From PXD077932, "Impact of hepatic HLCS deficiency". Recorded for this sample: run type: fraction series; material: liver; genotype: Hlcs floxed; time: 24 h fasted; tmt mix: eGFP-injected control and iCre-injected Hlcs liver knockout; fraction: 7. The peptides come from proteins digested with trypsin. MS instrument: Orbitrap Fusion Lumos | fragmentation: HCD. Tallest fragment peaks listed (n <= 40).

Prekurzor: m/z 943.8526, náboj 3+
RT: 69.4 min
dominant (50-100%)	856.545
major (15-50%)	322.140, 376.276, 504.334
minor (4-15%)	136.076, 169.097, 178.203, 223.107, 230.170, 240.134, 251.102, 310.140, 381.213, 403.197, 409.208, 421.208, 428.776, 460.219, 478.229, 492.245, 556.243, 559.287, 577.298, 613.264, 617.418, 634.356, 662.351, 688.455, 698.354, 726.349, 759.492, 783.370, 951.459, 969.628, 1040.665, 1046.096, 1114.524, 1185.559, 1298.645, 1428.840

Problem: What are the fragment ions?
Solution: 376.276 (y1 +K[TMT6plex]), 504.334 (y2 +Q), 617.418 (y3 +L), 688.455 (y4 +A), 759.492 (y5 +A), 856.545 (y6 +P), 428.776 (y6++), 969.628 (y7 +I), 1040.665 (y8 +A), 1428.840 (y12), 251.102 (b2 +SY), 322.140 (b3 +A), 421.208 (b4 +V), 577.298 (b6 +VG), 403.197 (b4-H2O), 559.287 (b6-H2O), 223.107 (a2), 169.097 (int(PA)), 240.134 (int(PAA)), 310.140 (int(PPD)), 409.208 (int(VPPD)), 556.243 (int(PPDVM[Oxidation])), 613.264 (int(PPDVM[Oxidation]G)), 136.076 (imm Y), 230.170 (cleaved tag)

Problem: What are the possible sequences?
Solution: SYAVVGVPPDVM[Oxidation]GIGPAYAIPAALQK[TMT6plex], probability 0.90

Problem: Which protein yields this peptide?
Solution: 3-ketoacyl-CoA thiolase A, peroxisomal (Acaa1a, Q921H8), residues 306 to 331 (not unique: other genes encoding it, 1).

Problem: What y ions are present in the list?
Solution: y1, y2, y3, y4, y5, y6, y7, y8 and y12.

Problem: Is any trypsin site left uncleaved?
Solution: No missed cleavages.

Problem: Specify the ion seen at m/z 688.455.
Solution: At m/z 688.455: y4, corresponding to the last 4 residues (ALQK), charge 1+.